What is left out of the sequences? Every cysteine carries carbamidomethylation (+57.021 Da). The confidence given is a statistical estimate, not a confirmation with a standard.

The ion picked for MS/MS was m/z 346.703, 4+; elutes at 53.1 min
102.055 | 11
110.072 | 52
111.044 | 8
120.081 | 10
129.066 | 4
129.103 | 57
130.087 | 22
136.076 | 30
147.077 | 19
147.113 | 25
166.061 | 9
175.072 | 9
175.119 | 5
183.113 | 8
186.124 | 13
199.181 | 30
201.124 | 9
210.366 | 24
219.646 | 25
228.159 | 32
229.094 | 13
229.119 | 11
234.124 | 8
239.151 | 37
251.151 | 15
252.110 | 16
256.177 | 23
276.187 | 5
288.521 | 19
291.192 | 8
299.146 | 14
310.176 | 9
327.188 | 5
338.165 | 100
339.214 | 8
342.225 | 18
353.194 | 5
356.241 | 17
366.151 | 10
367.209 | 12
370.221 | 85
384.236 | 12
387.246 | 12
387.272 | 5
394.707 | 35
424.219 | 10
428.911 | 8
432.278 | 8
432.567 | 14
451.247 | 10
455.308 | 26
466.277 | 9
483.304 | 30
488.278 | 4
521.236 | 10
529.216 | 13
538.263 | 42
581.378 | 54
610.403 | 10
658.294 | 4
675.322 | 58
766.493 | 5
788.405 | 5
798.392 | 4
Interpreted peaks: y1 147.113, y2 310.176, y3 424.219, y4 538.263, y5 675.322, y5^2+ 338.165, y6 788.405, y6^2+ 394.707, y7^2+ 451.247, y10^3+ 428.911, b2 256.177, b3 370.221, b4 483.304, y1-H2O 129.103, y1-NH3 130.087, y2-NH3^2+ 147.077, y4-NH3 521.236, y5-NH3 658.294, b2-NH3 239.151, b2-NH3^2+ 120.081, b3-NH3 353.194, b4-NH3 466.277, a3 342.225, a4 455.308, internal NN 229.094, internal IH 251.151, internal HN 252.110, internal HNN 366.151, internal RNI 384.236, internal HNNY 529.216, imm(H) 110.072, imm(Y) 136.076
First choice: VRNILIHNNYK - very high, 99%
Mods: none
Explained intensity: 67%
Taxon: Homo sapiens
Precursor neutral mass: 1382.783 Da
Order not fixed by the main ion series: none

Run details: Species of origin: Homo sapiens. Digestion was done with trypsin. Fragmentation used: HCD.